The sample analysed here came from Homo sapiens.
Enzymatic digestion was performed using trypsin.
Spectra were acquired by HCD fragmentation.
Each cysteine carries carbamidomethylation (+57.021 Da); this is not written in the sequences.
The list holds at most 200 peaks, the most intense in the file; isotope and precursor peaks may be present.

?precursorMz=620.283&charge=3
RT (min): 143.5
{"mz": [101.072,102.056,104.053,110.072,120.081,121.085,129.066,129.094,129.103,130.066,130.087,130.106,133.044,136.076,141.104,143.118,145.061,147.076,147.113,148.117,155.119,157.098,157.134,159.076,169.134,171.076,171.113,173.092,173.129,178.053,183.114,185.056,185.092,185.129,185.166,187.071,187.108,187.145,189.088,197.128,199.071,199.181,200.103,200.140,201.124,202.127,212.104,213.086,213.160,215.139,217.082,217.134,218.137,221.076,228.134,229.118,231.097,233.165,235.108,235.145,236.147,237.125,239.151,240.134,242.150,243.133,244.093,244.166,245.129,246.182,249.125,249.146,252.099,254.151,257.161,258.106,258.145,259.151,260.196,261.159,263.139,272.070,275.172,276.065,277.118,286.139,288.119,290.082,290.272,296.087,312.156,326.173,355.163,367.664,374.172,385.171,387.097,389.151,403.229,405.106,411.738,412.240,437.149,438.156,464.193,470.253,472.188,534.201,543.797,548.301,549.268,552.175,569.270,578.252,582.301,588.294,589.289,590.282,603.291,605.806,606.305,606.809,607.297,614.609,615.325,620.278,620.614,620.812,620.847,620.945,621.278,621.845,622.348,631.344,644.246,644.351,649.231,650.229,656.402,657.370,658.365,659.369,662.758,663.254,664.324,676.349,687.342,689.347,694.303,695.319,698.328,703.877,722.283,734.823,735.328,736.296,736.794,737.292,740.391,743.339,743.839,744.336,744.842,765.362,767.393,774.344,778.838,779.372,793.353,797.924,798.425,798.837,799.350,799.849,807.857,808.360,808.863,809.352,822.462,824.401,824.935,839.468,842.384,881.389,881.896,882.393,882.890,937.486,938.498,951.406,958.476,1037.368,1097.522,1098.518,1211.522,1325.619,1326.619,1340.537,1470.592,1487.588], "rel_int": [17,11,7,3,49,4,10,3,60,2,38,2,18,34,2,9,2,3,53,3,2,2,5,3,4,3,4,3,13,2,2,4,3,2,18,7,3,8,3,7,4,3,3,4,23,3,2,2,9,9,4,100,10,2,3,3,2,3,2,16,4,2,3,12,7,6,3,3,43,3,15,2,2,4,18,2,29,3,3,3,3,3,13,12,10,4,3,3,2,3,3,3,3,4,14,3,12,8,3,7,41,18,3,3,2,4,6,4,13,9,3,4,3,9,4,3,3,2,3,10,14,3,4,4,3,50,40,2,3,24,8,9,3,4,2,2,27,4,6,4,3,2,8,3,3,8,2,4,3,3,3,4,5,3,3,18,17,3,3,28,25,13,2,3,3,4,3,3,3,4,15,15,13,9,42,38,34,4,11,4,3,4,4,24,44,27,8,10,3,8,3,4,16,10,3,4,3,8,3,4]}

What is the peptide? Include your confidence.
PFECDICDMRFIQK (prob. 99%)

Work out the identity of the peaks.
101.072 imm(Q), 102.056 imm(E), 104.053 imm(M), 120.081 imm(F), 121.085 imm(F) 13C, 129.103 y_1-H2O, 130.087 y_1-NH3, 130.106 y_1-H2O 13C, 133.044 imm(C(cam)), 147.113 y_1, 148.117 y_1 13C, 201.124 internal DI-CO, 202.127 internal DI-CO 13C, 217.134 a_2, 218.137 a_2 13C, 229.118 internal DI, 233.165 internal FI-CO, 242.150 internal IQ, 245.129 b_2, 249.125 internal FE-CO, 257.161 y_2-H2O, 258.145 y_2-NH3, 259.151 y_2-NH3 13C, 261.159 internal FI, 272.070 internal EC-H2O, 275.172 y_2, 276.065 internal CD, 277.118 internal FE, 290.082 internal EC, 374.172 b_3, 387.097 internal ECD-H2O, 389.151 internal CDI, 403.229 y_6-NH3++, 405.106 internal ECD, 411.738 y_6++, 412.240 y_6++ 13C, 437.149 internal FEC, 534.201 b_4, 548.301 internal MRFI, 549.268 y_8++, 552.175 internal FECD, 605.806 y_9++, 606.305 y_9++ 13C, 606.809 y_9++ 13C2, 614.609 prec-NH3+++, 620.278 prec+++, 620.614 prec+++ 13C, 620.945 prec+++ 13C2, 621.278 prec+++ 13C3, 649.231 b_5, 650.229 b_5 13C, 662.758 b_10++, 734.823 y_11-NH3++, 735.328 y_11-NH3++ 13C, 736.296 b_11++, 736.794 b_11++ 13C, 737.292 b_11++ 13C2, 743.339 y_11++, 743.839 y_11++ 13C, 744.336 y_11++ 13C2, 744.842 y_11++ 13C3, 798.837 y_12-H2O++, 799.350 y_12-NH3++, 799.849 y_12-NH3++ 13C, 807.857 y_12++, 808.360 y_12++ 13C, 808.863 y_12++ 13C2, 822.462 y_6, 881.389 y_13++, 881.896 y_13++ 13C, 882.393 y_13++ 13C2, 882.890 y_13++ 13C3, 937.486 y_7, 1037.368 b_8, 1097.522 y_8, 1098.518 y_8 13C, 1325.619 y_10, 1326.619 y_10 13C